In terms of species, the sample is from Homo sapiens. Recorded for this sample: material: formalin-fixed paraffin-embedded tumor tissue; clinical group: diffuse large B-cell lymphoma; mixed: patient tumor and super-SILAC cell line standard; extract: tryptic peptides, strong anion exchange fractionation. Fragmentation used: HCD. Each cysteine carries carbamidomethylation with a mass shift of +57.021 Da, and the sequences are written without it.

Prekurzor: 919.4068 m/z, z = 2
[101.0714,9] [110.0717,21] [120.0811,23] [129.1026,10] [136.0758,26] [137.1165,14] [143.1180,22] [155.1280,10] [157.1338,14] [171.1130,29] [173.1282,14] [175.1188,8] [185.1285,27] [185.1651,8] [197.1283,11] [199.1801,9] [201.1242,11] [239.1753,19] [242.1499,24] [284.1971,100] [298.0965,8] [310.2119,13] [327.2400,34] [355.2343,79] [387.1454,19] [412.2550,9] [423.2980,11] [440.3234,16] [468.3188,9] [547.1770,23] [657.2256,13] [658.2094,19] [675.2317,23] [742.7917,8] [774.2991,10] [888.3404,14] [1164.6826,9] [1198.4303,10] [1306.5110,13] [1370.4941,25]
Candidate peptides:
1) GLLALGDYM(+15.99)NVQCHAC (very high, 99%)
PTMs: oxidation on M9
Intensity explained: 71%
Cleavages seen: 9 of 15
Source protein: Eukaryotic initiation factor 4A-III (EIF4A3, P38919)
Species: Homo sapiens
Interpreted peaks:
387.15: y3
547.18: y4
675.23: y5
774.30: y6
888.34: y7
1370.49: y11
171.11: b2
284.20: b3
355.23: b4
468.32: b5
658.21: y5-NH3
143.12: a2
327.24: a4
440.32: a5
157.13: LA-CO internal
185.13: LA internal
242.15: ALG internal
298.10: CH internal
101.07: immonium Q
110.07: immonium H
136.08: immonium Y